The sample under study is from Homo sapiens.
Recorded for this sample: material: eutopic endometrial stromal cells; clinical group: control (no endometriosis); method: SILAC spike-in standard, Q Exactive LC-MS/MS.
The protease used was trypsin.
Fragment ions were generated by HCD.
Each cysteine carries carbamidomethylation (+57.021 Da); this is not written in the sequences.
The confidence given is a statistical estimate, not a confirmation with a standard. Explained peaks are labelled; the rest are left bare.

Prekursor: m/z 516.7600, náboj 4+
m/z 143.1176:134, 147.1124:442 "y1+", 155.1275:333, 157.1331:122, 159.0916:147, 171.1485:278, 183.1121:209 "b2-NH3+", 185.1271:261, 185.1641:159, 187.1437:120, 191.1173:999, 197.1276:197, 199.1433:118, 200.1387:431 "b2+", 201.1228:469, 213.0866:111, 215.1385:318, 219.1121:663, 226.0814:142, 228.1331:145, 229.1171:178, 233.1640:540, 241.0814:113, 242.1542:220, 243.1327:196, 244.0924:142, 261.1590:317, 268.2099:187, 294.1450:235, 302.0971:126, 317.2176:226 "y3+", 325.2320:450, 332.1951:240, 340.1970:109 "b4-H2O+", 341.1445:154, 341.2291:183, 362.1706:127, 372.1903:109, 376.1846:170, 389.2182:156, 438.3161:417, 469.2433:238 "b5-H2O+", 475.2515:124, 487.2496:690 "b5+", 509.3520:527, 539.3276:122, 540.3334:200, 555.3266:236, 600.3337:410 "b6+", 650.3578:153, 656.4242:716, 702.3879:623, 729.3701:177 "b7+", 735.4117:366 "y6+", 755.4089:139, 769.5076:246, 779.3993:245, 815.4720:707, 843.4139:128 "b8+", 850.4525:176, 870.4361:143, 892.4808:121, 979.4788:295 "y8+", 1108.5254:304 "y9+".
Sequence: KAGTQ(deam)IENIEEDFRDGLK
Certainty: secure, 99%
Modifications: deamidation on Q5
Intensity explained: 23%
Backbone bonds with an ion: 10 of 17
Protein match: Alpha-actinin-1 (ACTN1, P12814)
Position in protein: 47-64
Order not shown by the fragments: K1-A2, G3-Q5, E11-D12, F13-D15, G16-L17